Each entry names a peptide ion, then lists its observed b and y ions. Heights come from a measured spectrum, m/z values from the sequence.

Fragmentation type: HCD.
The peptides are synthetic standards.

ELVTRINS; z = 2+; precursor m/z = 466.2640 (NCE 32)
(106.050 70) y1
(220.093 60) y2
(243.134 170) b2
(333.177 10) y3
(489.278 150) y4
(590.326 970) y5
(599.351 40) b5
(689.394 1000) y6
(802.478 40) y7

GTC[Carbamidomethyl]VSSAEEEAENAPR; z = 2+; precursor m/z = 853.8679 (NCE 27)
(159.076 20) b2
(175.119 20) y1
(272.172 250) y2
(319.107 330) b3
(343.209 120) y3
(418.175 140) b4
(457.252 130) y4
(505.208 110) b5
(586.294 150) y5
(592.240 40) b6
(657.331 190) y6
(663.277 50) b7
(774.833 80) y14++
(786.374 210) y7
(792.319 40) b8
(915.417 300) y8
(921.362 30) b9
(1044.459 500) y9
(1050.404 30) b10
(1115.496 380) y10
(1121.442 20) b11
(1202.528 480) y11
(1289.560 1000) y12
(1364.527 10) b13
(1388.629 180) y13
(1435.564 40) b14

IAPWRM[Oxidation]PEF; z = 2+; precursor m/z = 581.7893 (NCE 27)
(166.086 30) y1
(185.128 60) b2
(392.182 20) y3
(489.729 1000) y7++
(499.250 20) b8++
(525.247 60) y8++
(695.318 30) y5
(771.397 20) b6
(881.397 40) y6
(978.450 160) y7
(1049.487 20) y8

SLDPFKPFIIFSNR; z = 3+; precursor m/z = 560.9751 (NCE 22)
(201.123 270) b2
(262.135 50) y4++
(289.162 10) y2
(316.150 250) b3
(318.677 100) y5++
(375.219 10) y6++
(376.194 140) y3
(466.747 20) b8++
(497.279 20) y8++
(523.262 420) y4
(561.327 130) y9++
(579.832 30) b10++
(634.861 30) y10++
(636.346 200) y5
(683.388 780) y11++
(740.901 1000) y12++
(749.430 20) y6
(932.488 90) b8
(993.552 70) y8
(1045.572 190) b9
(1158.656 30) b10

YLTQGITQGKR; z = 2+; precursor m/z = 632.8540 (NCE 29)
(175.119 280) y1
(277.155 550) b2
(360.235 130) y3
(378.202 130) b3
(380.227 20) y7++
(444.257 140) y8++
(488.294 100) y4
(494.780 1000) y9++
(551.322 240) y10++
(563.282 30) b5
(589.342 480) y5
(702.426 140) y6
(759.447 980) y7
(887.506 440) y8
(988.553 970) y9

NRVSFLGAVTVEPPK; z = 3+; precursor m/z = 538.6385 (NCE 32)
(147.113 120) y1
(171.113 50) y3++
(244.166 140) y2
(271.151 20) b2
(335.692 40) y6++
(341.218 1000) y3
(359.206 20) b6++
(370.220 20) b3
(385.226 40) y7++
(387.716 70) b7++
(423.235 90) b8++
(457.252 60) b4
(470.261 160) y4
(523.293 60) b10++
(569.329 210) y5
(604.320 460) b5
(670.377 740) y6
(672.382 60) y13++
(717.404 190) b6
(769.445 220) y7
(774.426 420) b7
(840.483 50) y8
(845.463 600) b8
(897.504 180) y9
(944.531 80) b9
(1045.579 10) b10

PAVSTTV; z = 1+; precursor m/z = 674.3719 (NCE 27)
(169.097 320) b2
(219.134 110) y2
(268.166 1000) b3
(320.182 70) y3
(355.198 670) b4
(407.214 240) y4
(456.245 800) b5
(506.282 330) y5
(557.293 1000) b6
(577.319 40) y6

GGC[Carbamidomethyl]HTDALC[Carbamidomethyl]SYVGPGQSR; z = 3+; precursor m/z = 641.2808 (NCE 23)
(262.151 10) y2
(272.646 150) y5++
(301.156 140) y6++
(350.690 120) y7++
(406.671 30) b8++
(432.222 20) y8++
(447.231 30) y4
(486.687 70) b9++
(530.203 90) b10++
(544.284 380) y5
(555.753 30) y10++
(601.305 1000) y6
(611.734 200) b11++
(628.214 10) b6
(661.269 130) b12++
(689.779 80) b13++
(699.252 30) b7
(700.374 400) y7
(812.336 100) b8
(863.437 70) y8
(950.469 100) y9
(972.366 50) b9
(1059.398 70) b10
(1110.500 20) y10
(1222.462 80) b11
(1321.530 40) b12
(1378.551 20) b13

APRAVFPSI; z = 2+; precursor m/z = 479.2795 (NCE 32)
(132.102 120) y1
(219.134 70) y2
(316.187 220) y3
(321.690 20) b6++
(325.198 30) b3
(370.216 50) b7++
(396.235 20) b4
(463.255 20) y4
(495.304 200) b5
(642.372 1000) b6
(826.457 160) b8

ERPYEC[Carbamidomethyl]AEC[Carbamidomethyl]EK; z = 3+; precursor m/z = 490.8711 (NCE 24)
(147.113 50) y1
(276.155 50) y2
(286.151 110) b2
(318.637 70) y5++
(338.158 160) b5++
(383.204 20) b3
(398.652 360) y6++
(418.174 220) b6++
(436.186 320) y3
(453.692 70) b7++
(546.267 290) b4
(565.229 730) y4
(593.231 100) y9++
(636.266 1000) y5
(675.310 580) b5
(796.296 670) y6
(835.340 120) b6
(906.377 60) b7
(925.339 60) y7

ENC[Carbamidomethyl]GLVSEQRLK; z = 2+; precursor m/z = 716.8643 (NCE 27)
(147.113 70) y1
(244.093 80) b2
(260.197 50) y2
(404.123 90) b3
(416.298 80) y3
(461.145 100) b4
(515.306 20) y9++
(544.357 220) y4
(574.229 160) b5
(587.269 10) b10++
(595.322 400) y10++
(643.812 60) b11++
(652.343 240) y11++
(760.431 1000) y6
(859.500 730) y7
(972.584 120) y8
(1029.605 330) y9
(1173.532 30) b10
(1189.636 150) y10
(1286.616 70) b11

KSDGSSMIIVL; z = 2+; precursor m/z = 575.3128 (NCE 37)
(132.102 190) y1
(231.170 310) y2
(331.161 40) b3
(475.215 40) b5
(562.247 70) b6
(693.287 560) b7
(806.371 1000) b8
(919.455 430) b9
(1018.524 40) b10

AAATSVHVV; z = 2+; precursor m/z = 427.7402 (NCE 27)
(118.086 20) y1
(143.081 990) b2
(214.119 210) b3
(217.155 50) y2
(315.166 50) b4
(319.666 10) b7++
(321.184 60) y6++
(354.214 320) y3
(356.703 50) y7++
(369.201 10) b8++
(392.222 20) y8++
(453.282 100) y4
(540.314 420) y5
(638.326 20) b7
(641.362 600) y6
(712.399 1000) y7
(783.436 140) y8

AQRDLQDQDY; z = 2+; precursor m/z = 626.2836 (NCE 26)
(182.081 280) y1
(200.103 100) b2
(297.108 510) y2
(356.204 120) b3
(356.690 40) b6++
(414.204 220) b7++
(425.167 70) y3
(471.231 90) b4
(478.233 150) b8++
(526.736 70) y8++
(535.747 550) b9++
(540.194 110) y4
(584.315 320) b5
(668.252 60) y5
(712.374 1000) b6
(827.401 510) b7
(955.459 630) b8
(1052.464 110) y8
(1070.486 320) b9